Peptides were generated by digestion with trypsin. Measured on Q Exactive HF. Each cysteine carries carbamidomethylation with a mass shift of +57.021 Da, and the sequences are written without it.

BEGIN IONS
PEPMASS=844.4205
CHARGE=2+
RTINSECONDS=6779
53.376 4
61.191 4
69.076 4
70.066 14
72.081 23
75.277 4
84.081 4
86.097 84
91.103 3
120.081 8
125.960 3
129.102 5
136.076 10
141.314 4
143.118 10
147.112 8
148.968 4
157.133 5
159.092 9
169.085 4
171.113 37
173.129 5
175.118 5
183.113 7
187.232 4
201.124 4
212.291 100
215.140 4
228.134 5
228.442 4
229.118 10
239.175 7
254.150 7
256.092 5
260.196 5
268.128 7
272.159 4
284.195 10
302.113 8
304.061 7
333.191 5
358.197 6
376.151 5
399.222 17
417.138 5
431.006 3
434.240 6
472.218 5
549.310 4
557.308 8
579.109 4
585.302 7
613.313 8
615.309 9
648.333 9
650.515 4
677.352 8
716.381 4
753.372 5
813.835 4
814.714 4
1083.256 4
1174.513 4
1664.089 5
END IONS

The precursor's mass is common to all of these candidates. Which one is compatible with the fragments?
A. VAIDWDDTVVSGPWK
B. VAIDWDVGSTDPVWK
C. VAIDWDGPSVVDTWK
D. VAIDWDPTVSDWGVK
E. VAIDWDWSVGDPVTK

Candidate C.

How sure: very strong
Interpreted peaks: Imm-L/I at 86.097, b2+ at 171.113, Imm-V at 72.081, b4+ at 399.222, Imm-P at 70.066, a2+ at 143.118, b3+ at 284.195, y5+ at 648.333, Imm-W at 159.092, a5+ at 557.308, y1+ at 147.112, b5+ at 585.302, y3+ at 434.240, y1-H2O+ at 129.102, y2+ at 333.191, internal DWD at 417.138, Imm-K-NH3 at 84.081